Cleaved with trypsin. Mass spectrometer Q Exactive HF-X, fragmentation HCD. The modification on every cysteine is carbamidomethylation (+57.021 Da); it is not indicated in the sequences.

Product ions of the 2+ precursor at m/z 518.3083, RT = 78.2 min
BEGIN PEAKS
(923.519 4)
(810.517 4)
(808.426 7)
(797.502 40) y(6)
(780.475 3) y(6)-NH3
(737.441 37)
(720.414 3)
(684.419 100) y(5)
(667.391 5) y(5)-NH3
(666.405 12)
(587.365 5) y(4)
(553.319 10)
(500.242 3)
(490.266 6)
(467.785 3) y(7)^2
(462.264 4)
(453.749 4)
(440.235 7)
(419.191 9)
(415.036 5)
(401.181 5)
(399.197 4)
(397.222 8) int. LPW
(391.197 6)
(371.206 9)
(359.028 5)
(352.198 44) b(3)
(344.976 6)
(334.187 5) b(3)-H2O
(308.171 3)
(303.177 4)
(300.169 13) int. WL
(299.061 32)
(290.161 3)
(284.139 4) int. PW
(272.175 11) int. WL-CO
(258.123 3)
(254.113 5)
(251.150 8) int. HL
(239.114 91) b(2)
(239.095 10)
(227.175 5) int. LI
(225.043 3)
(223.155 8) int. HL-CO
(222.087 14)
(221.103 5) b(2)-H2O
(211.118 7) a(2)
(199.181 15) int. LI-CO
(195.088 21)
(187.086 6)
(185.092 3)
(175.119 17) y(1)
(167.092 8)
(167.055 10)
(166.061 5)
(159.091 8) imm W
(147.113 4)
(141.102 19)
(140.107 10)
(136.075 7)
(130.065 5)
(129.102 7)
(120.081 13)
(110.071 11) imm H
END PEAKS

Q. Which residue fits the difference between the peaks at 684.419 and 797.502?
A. Observed difference: 113.083. Matching residue: leucine or isoleucine (L/I). Residue mass: 113.084.

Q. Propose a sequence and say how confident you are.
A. THLPWLIR, confident, 99%

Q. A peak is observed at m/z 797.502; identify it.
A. Assignment for m/z 797.502: y(6), i.e. the last 6 residues (LPWLIR), charge 1+.

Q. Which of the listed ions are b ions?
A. b2 and b3.

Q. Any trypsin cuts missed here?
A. Missed cleavages: none.

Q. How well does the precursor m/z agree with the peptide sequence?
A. Taking 518.3085 as the calculated m/z, the error equals -0.5 ppm.